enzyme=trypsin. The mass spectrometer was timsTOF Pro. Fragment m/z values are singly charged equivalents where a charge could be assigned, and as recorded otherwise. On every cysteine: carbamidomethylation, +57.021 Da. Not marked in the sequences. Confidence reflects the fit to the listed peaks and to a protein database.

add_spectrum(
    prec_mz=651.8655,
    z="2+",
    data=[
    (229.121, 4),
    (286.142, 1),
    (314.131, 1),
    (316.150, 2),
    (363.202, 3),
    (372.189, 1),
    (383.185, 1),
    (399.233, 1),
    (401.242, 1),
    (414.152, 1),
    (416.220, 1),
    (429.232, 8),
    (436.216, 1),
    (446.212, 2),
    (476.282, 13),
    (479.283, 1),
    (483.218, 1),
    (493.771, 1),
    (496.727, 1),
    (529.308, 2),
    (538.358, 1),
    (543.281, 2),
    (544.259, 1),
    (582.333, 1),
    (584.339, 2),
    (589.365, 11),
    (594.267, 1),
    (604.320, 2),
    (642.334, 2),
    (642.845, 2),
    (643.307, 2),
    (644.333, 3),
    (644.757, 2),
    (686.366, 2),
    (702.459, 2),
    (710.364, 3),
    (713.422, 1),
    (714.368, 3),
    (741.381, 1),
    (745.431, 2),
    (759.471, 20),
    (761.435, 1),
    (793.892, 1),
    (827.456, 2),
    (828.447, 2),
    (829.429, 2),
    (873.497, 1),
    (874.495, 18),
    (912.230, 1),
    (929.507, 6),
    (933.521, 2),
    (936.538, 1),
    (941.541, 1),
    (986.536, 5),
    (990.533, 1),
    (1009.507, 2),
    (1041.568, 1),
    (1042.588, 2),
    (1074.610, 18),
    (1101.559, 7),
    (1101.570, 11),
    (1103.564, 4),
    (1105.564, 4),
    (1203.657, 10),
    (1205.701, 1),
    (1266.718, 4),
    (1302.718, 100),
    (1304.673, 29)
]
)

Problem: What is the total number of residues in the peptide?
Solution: 11 residues.

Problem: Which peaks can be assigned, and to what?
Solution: 229.121 [b2] | 363.202 [y3] | 401.242 [a3] | 429.232 [b3] | 476.282 [y4] | 529.308 [y9-17^2] | 544.259 [b4] | 589.365 [y5] | 686.366 [a6] | 702.459 [y6] | 714.368 [b6] | 759.471 [y7] | 827.456 [b7] | 874.495 [y8] | 1041.568 [b9] | 1074.610 [y9] | 1203.657 [y10] | 1302.718 [p]

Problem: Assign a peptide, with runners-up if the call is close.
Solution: VEK(lac)DGLILTSR
ID confidence: 0.90
Also possible: none found

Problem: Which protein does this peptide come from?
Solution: Parkinson disease protein 7 homolog (Park7, Q99LX0), residues 146 to 156.

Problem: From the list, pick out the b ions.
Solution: b2, b3, b4, b6, b7 and b9.